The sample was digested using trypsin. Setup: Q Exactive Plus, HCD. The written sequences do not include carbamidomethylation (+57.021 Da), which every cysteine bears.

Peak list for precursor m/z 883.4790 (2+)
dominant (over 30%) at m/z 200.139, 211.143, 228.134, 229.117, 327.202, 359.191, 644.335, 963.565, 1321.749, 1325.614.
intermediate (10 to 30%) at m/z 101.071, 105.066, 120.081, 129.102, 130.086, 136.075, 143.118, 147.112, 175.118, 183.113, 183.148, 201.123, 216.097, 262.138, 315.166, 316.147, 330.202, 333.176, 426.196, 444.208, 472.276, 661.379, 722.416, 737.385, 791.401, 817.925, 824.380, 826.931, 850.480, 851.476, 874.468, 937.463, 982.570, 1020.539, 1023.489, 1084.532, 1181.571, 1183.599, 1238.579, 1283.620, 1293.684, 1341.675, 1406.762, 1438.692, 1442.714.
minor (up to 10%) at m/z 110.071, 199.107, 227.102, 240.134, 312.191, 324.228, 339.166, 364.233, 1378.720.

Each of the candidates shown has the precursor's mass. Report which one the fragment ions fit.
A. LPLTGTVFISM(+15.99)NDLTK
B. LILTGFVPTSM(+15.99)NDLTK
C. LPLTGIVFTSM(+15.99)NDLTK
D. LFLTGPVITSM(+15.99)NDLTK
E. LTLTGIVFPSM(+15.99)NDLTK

Option A.

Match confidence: fairly confident, 90%
Fragment matches: 211.143: b(2), 147.112: y(1), 1084.532: y(9), 851.476: precursor-64(2+), 183.148: a(2), 826.931: y(15)(2+), 824.380: y(7), 1341.675: y(12), 129.102: y(1)-18, 1442.714: y(13), 874.468: precursor-18(2+), 120.081: immonium F, 937.463: y(8), 130.086: y(1)-17, 1183.599: y(10), 817.925: y(15)-18(2+), 1020.539: y(9)-64, 1378.720: y(13)-64, 324.228: b(3)
Likely also present: LDSQPELFIHIIPDK, 2+, precursor 882.98. Ions: 229.117: b(2), 262.138: y(2), 316.147: b(3), 359.191: y(3), 444.208: b(4), 472.276: y(4), 722.416: y(6), 982.570: y(8), 1293.684: b(11), 1321.749: y(11), 1406.762: b(12)